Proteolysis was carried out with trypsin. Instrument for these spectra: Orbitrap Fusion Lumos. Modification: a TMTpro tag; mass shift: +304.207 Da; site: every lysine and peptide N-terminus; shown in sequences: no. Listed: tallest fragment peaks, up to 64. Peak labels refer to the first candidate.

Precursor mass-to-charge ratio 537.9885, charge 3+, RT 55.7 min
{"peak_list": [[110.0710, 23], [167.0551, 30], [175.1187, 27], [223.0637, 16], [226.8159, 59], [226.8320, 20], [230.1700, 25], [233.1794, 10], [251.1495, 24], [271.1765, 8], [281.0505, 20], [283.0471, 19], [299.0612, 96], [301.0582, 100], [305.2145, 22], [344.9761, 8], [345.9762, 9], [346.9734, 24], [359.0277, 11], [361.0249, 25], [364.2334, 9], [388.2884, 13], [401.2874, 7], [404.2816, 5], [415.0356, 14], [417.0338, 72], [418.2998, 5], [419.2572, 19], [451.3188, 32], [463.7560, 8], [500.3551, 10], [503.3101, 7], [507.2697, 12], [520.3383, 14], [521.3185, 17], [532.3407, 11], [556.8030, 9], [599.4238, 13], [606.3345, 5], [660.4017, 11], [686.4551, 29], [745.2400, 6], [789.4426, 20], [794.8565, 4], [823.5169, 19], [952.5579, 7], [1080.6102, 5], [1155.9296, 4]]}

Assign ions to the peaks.
y1: 175.1187
y3: 401.2874
y4: 500.3551
y5: 599.4238
y6: 686.4551
y7: 823.5169
y8: 952.5579
y9: 1080.6102
b1: 419.2572
b2: 532.3407
b3: 660.4017
b4: 789.4426
b5 2+: 463.7560
b6 2+: 507.2697
b7 2+: 556.8030
b8 2+: 606.3345
y2-NH3: 271.1765
Imm-H: 110.0710
tag ion: 305.2145

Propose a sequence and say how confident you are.
NLQEHSVVLIR
Probability correct: 99%

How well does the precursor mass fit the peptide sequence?
Theory gives m/z 537.9882; the error is then +0.5 ppm.

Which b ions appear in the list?
b1, b2, b3, b4, b5, b6, b7 and b8.

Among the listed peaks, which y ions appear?
y1, y3, y4, y5, y6, y7, y8 and y9.